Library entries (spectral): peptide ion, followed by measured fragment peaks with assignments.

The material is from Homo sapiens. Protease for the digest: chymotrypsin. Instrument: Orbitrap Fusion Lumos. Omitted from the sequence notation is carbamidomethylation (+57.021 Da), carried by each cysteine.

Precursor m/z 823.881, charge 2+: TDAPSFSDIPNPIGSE
120.081	6	immonium F
125.060	6	?
141.055	10	?
143.071	5	?
145.062	6	int GS
148.061	39	y1
155.071	54	?
167.082	9	int PS-H2O
173.081	10	?
183.150	47	int IP-CO
184.109	6	int PN-CO
185.093	6	int PS
199.097	5	?
205.108	6	?
211.144	19	int IP
212.104	45	int PN
213.110	5	?
217.083	38	b2
235.092	25	y2
268.166	14	int PIG
274.104	13	y3-H2O
288.120	14	b3
292.114	12	y3
309.156	16	int PNP
314.151	6	int PSF-H2O
325.189	8	int IPN
332.163	5	int PSF
355.199	10	int PIGS
379.265	6	?
394.247	13	?
401.182	5	?
405.207	8	?
419.198	5	?
422.242	16	int IPNP
462.237	5	?
479.263	6	int PNPIG
484.242	13	y5-H2O
498.199	7	?
502.252	100	y5
516.209	13	?
534.220	40	int PSFSD
566.295	7	int PNPIGS
601.266	9	b6-H2O
605.257	6	?
616.295	6	y6
619.288	8	?
629.285	7	?
647.305	12	int PSFSDI
695.335	10	y7-H2O
696.326	7	y7-NH3
713.349	65	y7
718.343	7	?
803.318	7	b8-H2O
821.329	14	b8
826.432	8	y8
858.402	13	?
863.380	4	?
906.419	7	a9
916.408	14	b9-H2O
929.432	5	?
934.418	35	b9
1127.499	6	b11-H2O
1128.480	5	b11-NH3
1145.517	19	b11
Certainty: confident

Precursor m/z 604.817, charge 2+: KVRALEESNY
102.055	8	immonium E
110.072	5	?
129.103	18	?
136.076	94	immonium Y
165.055	12	?
171.150	11	?
182.081	34	y1
199.145	6	?
202.083	16	int SN
237.089	5	?
250.118	5	?
262.072	9	?
279.098	20	y2-NH3
296.125	25	y2
320.125	8	?
349.225	6	b6²⁺
366.133	7	y3-NH3
383.155	6	y3
384.273	5	b3
399.747	4	?
405.232	5	b7-NH3²⁺
413.744	16	b7²⁺
439.745	5	?
448.256	11	b8-H2O²⁺
457.260	27	b8²⁺
469.781	5	?
470.271	5	int RALE
482.767	5	?
491.772	7	?
496.764	14	?
500.285	6	?
505.277	20	b9-H2O²⁺
505.770	39	b9-NH3²⁺
506.761	6	?
514.282	48	b9²⁺
514.775	100	?
523.287	13	?
568.394	16	b5
573.303	13	?
573.798	14	?
581.817	8	?
582.308	41	?
587.305	9	?
587.799	7	?
595.814	12	precursor-H2O²⁺
596.307	38	precursor-NH3²⁺
680.408	4	b6-NH3
697.438	27	b6
798.482	8	a7
801.394	5	?
809.450	4	b7-NH3
826.480	44	b7
885.518	10	a8
895.503	27	b8-H2O
900.452	5	?
913.512	35	b8
981.464	9	y8
988.396	5	?
999.554	5	?
1010.567	9	?
1011.555	9	?
1027.555	40	b9
1028.542	87	?
1080.529	9	y9
Certainty: confident

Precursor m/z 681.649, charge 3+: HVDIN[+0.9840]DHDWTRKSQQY
110.072	100	immonium H
129.103	33	?
136.076	12	immonium Y
138.067	10	?
159.113	16	?
182.082	12	y1
187.108	17	?
209.140	94	a2
216.098	9	int SQ
226.119	9	?
237.135	72	b2
253.094	8	int DH
292.130	11	y2-H2O
293.114	10	y2-NH3
310.141	8	y2
310.178	20	?
334.151	11	b3-H2O
352.163	21	b3
416.684	9	b7²⁺
465.249	12	b4
474.198	19	b8²⁺
548.781	13	y8²⁺
550.337	19	?
580.276	19	b5
584.283	17	?
606.294	10	y9²⁺
615.283	9	?
615.618	12	?
621.291	13	?
621.628	19	?
627.292	11	?
633.284	12	?
634.362	12	?
653.321	8	y5
666.315	11	y10-NH3²⁺
673.355	10	?
674.826	43	y10²⁺
675.650	13	precursor-H2O³⁺
675.978	24	precursor-NH3³⁺
695.301	28	b6
731.411	93	?
732.341	19	y11²⁺
732.839	21	y11²⁺ isotope
781.335	8	y12-NH3²⁺
789.852	24	y12²⁺
813.372	9	?
818.442	45	?
846.393	28	y13²⁺
867.408	8	b14²⁺
868.410	8	?
894.903	10	y14-H2O²⁺
895.397	20	y14-NH3²⁺
903.908	50	y14²⁺
910.477	11	y7
945.423	10	?
946.501	10	?
953.445	26	y15²⁺
1033.534	21	?
1054.526	11	?
1096.562	23	y8
1120.562	9	?
1177.584	34	?
1211.585	15	y9
1264.621	18	?
Certainty: confident

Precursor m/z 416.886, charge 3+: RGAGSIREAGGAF
120.081	49	immonium F
149.060	1	?
157.109	2	?
166.087	39	y1
237.124	2	y2
346.975	2	?
349.707	2	b7²⁺
400.231	1	?
405.716	2	b8-NH3²⁺
414.228	2	b8²⁺
429.222	1	b5
435.751	1	?
441.235	1	b9-NH3²⁺
469.746	2	b10-NH3²⁺
478.258	3	b10²⁺
484.259	2	?
492.771	15	?
498.257	4	b11-NH3²⁺
506.278	2	?
506.769	38	b11²⁺
519.284	1	?
519.778	7	?
528.290	100	?
533.776	1	b12-NH3²⁺
542.288	23	b12²⁺
681.380	2	b7-NH3
810.425	3	b8-NH3
899.474	2	?
995.502	2	b11-NH3
996.516	2	?
1012.529	1	b11
Certainty: confident